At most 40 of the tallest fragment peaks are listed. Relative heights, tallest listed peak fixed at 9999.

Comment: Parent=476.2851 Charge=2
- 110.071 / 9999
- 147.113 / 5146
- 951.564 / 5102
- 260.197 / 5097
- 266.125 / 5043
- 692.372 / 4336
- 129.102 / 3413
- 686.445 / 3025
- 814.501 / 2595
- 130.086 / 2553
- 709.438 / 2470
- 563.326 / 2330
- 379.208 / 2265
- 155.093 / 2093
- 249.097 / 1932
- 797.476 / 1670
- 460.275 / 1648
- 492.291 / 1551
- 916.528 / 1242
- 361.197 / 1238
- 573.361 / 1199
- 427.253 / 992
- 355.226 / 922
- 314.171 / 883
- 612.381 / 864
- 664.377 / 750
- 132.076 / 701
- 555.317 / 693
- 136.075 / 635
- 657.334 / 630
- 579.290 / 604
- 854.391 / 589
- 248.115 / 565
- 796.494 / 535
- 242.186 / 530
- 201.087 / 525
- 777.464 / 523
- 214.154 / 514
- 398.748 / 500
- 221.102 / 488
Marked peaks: {"110.071": "Imm-H", "129.102": "y1-H2O", "130.086": "y1-NH3", "147.113": "y1", "201.087": "int AE", "242.186": "y2-H2O", "248.115": "b2-H2O", "249.097": "b2-NH3", "260.197": "y2", "266.125": "b2", "314.171": "int IAE", "361.197": "b3-H2O", "379.208": "b3", "398.748": "y7-H2O²⁺", "427.253": "int IIAE", "460.275": "y4", "492.291": "b4", "563.326": "b5", "573.361": "y5", "664.377": "a6", "686.445": "y6", "692.372": "b6", "796.494": "y7-H2O", "797.476": "y7-NH3", "814.501": "y7", "951.564": "p"}
Candidate: HQIIAELK, 0.99
Theoretical neutral mass: 950.5549 Da
Precursor mass error: +0.8 ppm
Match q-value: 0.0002
Order not shown by the fragments: none

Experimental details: Cell lysates digested, peptides fractionated into many fractions (possibly stable isotope labelled), analysed by LC-MS/MS on an Orbitrap Fusion Lumos; reanalysed with MaxQuant. Sample conditions: material: cells. enzyme=trypsin. Spectra from Orbitrap Fusion Lumos.